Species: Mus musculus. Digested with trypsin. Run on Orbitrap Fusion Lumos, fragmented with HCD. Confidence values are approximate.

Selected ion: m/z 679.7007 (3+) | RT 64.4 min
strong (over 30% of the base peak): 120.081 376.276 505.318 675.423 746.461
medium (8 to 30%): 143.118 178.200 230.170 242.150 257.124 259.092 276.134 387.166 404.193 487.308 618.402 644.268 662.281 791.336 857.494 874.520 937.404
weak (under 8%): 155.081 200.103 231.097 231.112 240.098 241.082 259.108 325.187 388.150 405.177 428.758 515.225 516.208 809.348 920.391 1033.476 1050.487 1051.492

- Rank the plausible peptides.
  - EEFQQFAGLLQAGIEK(tmt), 99%

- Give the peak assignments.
  Imm-F 120.08
int. QA 200.10
intact tag 230.17
a2 231.10
b2-H2O 241.08
int. LQ 242.15
int. QQ 257.12
b2 259.09
int. FQ 276.13
y1 376.28
int. EFQ-H2O 387.17
b3-H2O 388.15
int. FQQ 404.19
int. EFQ 405.18
y6-H2O 2+ 428.76
y2-H2O 487.31
y2 505.32
b4-H2O 516.21
y3 618.40
b5-H2O 644.27
b5 662.28
y4 675.42
y5 746.46
b6-H2O 791.34
b6 809.35
y6-NH3 857.49
y6 874.52
b8 937.40
b9 1050.49
b9 iso1 1051.49